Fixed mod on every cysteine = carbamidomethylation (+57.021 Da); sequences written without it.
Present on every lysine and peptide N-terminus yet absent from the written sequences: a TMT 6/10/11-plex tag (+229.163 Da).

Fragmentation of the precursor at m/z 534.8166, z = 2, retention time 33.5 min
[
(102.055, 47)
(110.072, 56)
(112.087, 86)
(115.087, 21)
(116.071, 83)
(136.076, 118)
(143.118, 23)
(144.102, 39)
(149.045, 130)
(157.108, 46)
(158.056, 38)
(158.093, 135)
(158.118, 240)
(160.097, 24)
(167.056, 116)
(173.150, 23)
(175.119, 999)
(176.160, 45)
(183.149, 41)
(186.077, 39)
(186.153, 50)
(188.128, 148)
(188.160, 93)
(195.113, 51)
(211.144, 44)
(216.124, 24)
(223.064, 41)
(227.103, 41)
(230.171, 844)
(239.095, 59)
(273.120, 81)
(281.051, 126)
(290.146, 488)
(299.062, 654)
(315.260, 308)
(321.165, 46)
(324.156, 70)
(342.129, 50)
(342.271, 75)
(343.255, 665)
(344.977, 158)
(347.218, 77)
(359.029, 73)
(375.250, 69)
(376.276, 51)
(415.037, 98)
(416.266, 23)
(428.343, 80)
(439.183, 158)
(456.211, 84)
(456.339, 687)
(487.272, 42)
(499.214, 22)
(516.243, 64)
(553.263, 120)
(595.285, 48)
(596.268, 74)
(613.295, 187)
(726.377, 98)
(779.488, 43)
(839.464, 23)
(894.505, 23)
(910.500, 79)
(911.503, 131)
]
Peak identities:
y1: 175.119
y2: 290.146
y4: 516.243
y5: 613.295
y6: 726.377
b1: 343.255
b2: 456.339
b5: 779.488
y1-H2O: 157.108
y1-NH3: 158.093
y2-NH3: 273.120
y4-NH3: 499.214
y5-H2O: 595.285
y5-NH3: 596.268
a1: 315.260
a2: 428.343
int. LP-CO: 183.149
int. PP: 195.113
int. LP: 211.144
int. PE: 227.103
int. PPE: 324.156
int. PED: 342.129
int. PPED: 439.183
Imm-E: 102.055
Imm-R-NH3: 112.087
whole tag: 230.171
Proposed sequence: ILPPEDR
Probability: 0.99
Modified residues: only the fixed ones | Elemental formula: C45[13C]4H82N11[15N]O14 | Calculated monoisotopic mass: 1067.6178 Da | Share of listed intensity explained: 62% | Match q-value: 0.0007 | Source protein: NADH dehydrogenase [ubiquinone] 1 alpha subcomplex assembly factor 4 (Ndufaf4, Q9D1H6) | Protein positions: 161-167 | Taxon: Mus musculus | Order not shown by the fragments: P4-E5

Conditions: The sample analysed here came from Mus musculus. The sample: strain: C57BL/6 background; material: tibialis anterior muscle; health: mixed: healthy and Duchenne muscular dystrophy models; multiplexed genotypes: wild type, mdx, mdx52 (3 mice each); fraction: IEF fraction 42. Proteolytic enzyme: trypsin. These are HCD spectra acquired on Q Exactive.